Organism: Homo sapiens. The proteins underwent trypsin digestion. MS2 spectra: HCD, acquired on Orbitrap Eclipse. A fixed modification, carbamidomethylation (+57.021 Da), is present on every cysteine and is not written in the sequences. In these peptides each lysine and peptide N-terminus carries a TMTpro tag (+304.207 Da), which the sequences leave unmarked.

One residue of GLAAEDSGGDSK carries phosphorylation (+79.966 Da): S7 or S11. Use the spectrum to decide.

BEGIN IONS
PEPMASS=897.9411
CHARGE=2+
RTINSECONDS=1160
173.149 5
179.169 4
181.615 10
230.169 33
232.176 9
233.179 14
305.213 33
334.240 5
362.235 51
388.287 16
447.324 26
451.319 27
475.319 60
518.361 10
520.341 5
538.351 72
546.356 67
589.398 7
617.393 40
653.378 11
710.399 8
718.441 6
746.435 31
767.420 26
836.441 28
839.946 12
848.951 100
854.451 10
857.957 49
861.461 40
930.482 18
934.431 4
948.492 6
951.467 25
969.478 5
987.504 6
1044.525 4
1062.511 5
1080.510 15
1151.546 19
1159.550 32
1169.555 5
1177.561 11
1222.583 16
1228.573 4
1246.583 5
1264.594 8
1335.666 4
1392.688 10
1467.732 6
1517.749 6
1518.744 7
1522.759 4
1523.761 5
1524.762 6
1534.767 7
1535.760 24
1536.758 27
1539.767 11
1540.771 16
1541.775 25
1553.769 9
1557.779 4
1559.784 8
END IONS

y2 at 538.351, y3 at 653.378 and y5 at 767.420 can be matched with the modification on S7, but not with it on S11. S7 is the modified position, so the peptide reads GLAAEDS[Phospho]GGDSK.

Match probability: 0.99
Fragment matches:
- intact tag, 305.213
- a1, 334.240
- b1, 362.235
- a2, 447.324
- y1, 451.319
- b2, 475.319
- a3, 518.361
- y2-H2O, 520.341
- y2, 538.351
- b3, 546.356
- a4, 589.398
- b4, 617.393
- y3, 653.378
- y4, 710.399
- a5, 718.441
- b5, 746.435
- y5, 767.420
- y6-H3PO4, 836.441
- parent-H3PO4++, 848.951
- b6, 861.461
- b7-H3PO4, 930.482
- y7-H3PO4, 951.467
- b8-H3PO4, 987.504
- b9-H3PO4, 1044.525
- y8-H3PO4, 1080.510
- y9-H3PO4, 1151.546
- b10-H3PO4, 1159.550
- y10-H3PO4, 1222.583
- b11-H3PO4, 1246.583
- y11-H3PO4, 1335.666